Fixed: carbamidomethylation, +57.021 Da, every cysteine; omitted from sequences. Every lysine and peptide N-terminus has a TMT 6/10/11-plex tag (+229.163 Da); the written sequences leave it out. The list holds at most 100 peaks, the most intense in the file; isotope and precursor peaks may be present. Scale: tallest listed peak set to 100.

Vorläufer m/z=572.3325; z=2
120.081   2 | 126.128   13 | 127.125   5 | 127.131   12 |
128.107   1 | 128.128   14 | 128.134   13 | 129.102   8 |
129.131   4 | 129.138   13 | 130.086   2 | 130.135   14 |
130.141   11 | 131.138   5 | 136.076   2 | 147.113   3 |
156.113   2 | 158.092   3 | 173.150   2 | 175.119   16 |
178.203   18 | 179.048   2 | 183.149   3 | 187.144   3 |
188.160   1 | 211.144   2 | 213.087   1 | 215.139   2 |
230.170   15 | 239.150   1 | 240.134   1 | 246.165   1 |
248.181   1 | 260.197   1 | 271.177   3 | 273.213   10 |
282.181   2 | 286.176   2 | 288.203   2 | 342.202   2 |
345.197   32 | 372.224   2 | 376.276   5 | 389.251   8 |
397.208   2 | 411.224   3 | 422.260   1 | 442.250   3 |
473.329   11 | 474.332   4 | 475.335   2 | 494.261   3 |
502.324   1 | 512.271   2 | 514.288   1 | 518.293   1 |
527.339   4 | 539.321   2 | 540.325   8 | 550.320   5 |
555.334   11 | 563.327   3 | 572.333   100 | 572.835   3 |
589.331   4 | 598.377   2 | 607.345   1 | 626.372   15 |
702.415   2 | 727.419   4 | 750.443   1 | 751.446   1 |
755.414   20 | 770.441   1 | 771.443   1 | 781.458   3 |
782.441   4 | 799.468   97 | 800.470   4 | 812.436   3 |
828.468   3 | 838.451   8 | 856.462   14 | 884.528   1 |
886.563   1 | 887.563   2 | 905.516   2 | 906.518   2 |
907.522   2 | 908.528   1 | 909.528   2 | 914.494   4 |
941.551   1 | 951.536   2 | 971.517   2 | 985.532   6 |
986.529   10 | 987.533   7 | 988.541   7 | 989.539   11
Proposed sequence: DPLAETIR
Confidence: 0.99
Mods: only the fixed ones; Calculated mass: 1142.6498 Da; Precursor error: +0.5 ppm; Bonds covered: 7 of 7; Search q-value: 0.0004; Source protein: Murinoglobulin-2 (Mug2, P28666); Position in protein: 727-734; Taxon: Mus musculus; Order taken from the database: none
Peak annotations:
- reporter, 126.128
- reporter, 127.125
- reporter, 127.131
- reporter, 128.128
- reporter, 128.134
- reporter, 129.131
- reporter, 129.138
- reporter, 130.135
- reporter, 130.141
- reporter, 131.138
- y1-NH3, 158.092
- y1, 175.119
- internal-PL-CO, 183.149
- internal-TI-CO, 187.144
- internal-PL, 211.144
- internal-TI, 215.139
- intact tag, 230.170
- y2-NH3, 271.177
- internal-PLA, 282.181
- y2, 288.203
- b1, 345.197
- y3-NH3, 372.224
- y3, 389.251
- internal-PLAE, 411.224
- b2, 442.250
- internal-PLAET, 512.271
- y4, 518.293
- a3, 527.339
- b3, 555.334
- parent-H2O++, 563.327
- parent++, 572.333
- parent++ M+1, 572.835
- y5, 589.331
- a4, 598.377
- b4, 626.372
- y6, 702.415
- a5, 727.419
- b5, 755.414
- y7-H2O, 781.458
- y7-NH3, 782.441
- y7, 799.468
- y7 M+1, 800.470
- a6, 828.468
- b6-H2O, 838.451
- b6, 856.462
- b7-H2O, 951.536

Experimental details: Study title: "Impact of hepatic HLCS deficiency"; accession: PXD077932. The sample originates from Mus musculus. Digestion was done with trypsin. How were the spectra acquired? On Orbitrap Fusion Lumos, using HCD.